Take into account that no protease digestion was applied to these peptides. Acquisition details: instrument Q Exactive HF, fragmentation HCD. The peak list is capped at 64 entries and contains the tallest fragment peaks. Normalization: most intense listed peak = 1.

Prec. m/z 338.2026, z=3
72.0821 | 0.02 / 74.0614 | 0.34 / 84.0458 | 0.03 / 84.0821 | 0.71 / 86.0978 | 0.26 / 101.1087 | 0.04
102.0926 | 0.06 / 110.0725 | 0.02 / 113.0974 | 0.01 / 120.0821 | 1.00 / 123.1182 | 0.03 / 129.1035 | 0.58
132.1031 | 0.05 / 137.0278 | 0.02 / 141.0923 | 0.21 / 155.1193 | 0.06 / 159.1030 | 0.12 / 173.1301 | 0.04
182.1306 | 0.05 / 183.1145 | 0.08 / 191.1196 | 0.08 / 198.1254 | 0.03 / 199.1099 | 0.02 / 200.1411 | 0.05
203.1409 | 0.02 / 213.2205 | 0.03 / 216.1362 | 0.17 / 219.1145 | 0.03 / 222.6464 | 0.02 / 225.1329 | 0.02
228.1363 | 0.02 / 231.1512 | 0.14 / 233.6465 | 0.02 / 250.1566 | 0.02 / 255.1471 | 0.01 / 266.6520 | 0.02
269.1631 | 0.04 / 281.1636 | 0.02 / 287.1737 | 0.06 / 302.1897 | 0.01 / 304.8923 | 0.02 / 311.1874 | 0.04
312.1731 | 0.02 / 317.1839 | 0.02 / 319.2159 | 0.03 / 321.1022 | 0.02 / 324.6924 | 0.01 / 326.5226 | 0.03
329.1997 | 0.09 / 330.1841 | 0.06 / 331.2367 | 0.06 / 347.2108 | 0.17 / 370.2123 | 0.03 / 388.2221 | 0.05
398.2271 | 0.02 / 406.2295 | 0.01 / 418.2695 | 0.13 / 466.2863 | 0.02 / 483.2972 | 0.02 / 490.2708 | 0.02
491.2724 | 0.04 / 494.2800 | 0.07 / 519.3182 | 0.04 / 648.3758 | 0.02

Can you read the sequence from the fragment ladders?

With a charge of 3+, the precursor at m/z 338.2026 amounts to 1011.586 Da as a neutral molecule.

Take water plus a proton (19.018) as the start and read the y series from the C-terminus:
y1 132.1031: +113.0853 = L/I
y2 203.1409: +71.0378 = A
y3 331.2367: +128.0958 = K
y4 418.2695: +87.0328 = S
y5 519.3182: +101.0487 = T
From the final y ion to the whole peptide (MH+): 493.28 = a gap of unknown composition

b ladder from the N-terminus, baseline proton = 1.007:
b2 200.1411: +199.1338 = tentatively A + K, order unknown
b3 347.2108: +147.0697 = F
b4 494.2800: +147.0692 = F

The steps fix {199.1338}FFTSKAL, where a mass stands for residues that they leave open. Read L as L or I.

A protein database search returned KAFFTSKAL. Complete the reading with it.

KA accounts for the 199.1338 gap (calc. 199.132).
Peptide mass: 1011.575 Da (calculated).

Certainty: very strong, 99%
Labelled peaks: 74.0614 [immonium T] | 84.0821 [immonium K-NH3] | 86.0978 [immonium L/I] | 101.1087 [a1] | 120.0821 [immonium F] | 132.1031 [y1] | 182.1306 [b2-H2O] | 183.1145 [b2-NH3] | 191.1196 [internal-AF-CO] | 198.1254 [internal-SK-H2O] | 200.1411 [b2] | 203.1409 [y2] | 216.1362 [internal-SK] | 219.1145 [internal-AF] | 269.1631 [internal-SKA-H2O] | 287.1737 [internal-SKA] | 317.1839 [internal-TSK] | 319.2159 [a3] | 324.6924 [y6-H2O²⁺] | 329.1997 [b3-H2O] | 330.1841 [b3-NH3] | 331.2367 [y3] | 347.2108 [b3] | 388.2221 [internal-TSKA] | 398.2271 [y7-H2O²⁺] | 418.2695 [y4] | 466.2863 [a4] | 494.2800 [b4] | 519.3182 [y5] | 648.3758 [y6-H2O]